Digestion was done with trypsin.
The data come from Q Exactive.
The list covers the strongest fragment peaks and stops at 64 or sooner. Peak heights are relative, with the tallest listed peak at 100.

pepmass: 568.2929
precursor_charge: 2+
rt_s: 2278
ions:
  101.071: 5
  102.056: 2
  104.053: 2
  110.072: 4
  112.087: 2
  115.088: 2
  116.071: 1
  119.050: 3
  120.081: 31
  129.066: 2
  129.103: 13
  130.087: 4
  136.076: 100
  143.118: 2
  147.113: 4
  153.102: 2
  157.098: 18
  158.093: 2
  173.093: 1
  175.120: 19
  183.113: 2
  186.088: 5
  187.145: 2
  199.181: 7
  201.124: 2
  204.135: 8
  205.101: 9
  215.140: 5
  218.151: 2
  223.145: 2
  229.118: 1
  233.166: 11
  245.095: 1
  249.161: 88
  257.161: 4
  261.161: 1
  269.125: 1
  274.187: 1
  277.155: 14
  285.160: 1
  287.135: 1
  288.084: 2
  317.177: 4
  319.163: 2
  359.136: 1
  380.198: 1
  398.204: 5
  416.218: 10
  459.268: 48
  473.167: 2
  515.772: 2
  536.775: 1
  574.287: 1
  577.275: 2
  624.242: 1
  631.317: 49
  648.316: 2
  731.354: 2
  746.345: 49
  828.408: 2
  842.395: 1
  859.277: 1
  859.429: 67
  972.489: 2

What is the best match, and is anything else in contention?
YIIDGDGQVR
Certainty: confident, 98%
Alternative assignments: none found

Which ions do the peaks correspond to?
immonium Q = 101.071; immonium R-NH3 = 112.087; immonium Y = 136.076; y1-NH3 = 158.093; y1 = 175.120; GQ internal = 186.088; ID-CO internal = 201.124; ID internal = 229.118; a2 = 249.161; y2-NH3 = 257.161; y2 = 274.187; b2 = 277.155; DGD internal = 288.084; y4 = 459.268; y6 = 631.317; y7 = 746.345; y8-NH3 = 842.395; y8 = 859.429